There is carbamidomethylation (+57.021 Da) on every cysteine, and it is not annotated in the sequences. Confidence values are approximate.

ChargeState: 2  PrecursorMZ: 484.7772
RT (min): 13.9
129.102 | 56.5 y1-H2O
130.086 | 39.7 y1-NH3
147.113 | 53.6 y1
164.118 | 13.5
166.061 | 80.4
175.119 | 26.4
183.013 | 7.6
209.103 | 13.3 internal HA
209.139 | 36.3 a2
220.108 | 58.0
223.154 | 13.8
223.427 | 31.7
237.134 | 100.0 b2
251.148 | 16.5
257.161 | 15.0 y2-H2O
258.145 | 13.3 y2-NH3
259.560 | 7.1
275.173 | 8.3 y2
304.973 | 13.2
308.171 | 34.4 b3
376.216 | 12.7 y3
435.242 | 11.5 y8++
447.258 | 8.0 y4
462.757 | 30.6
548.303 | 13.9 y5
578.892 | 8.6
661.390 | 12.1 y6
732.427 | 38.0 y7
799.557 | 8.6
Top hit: VHAITATQK
P(correct): 0.99
Also possible: none
Modifications: none
Formula: C42H73N13O13
Precursor error: -5.4 ppm
Matched intensity: 60%
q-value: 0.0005
Precursor neutral mass: 967.540 Da
Peptide ends: one end was not made by the enzyme

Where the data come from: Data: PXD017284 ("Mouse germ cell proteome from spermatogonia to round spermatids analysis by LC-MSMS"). Sample from Mus musculus. Experimental condition: material: male germ cells; fraction: fraction 3. The sample was digested using trypsin. The peptide ions were fragmented by HCD; the mass spectrometer was Q Exactive HF.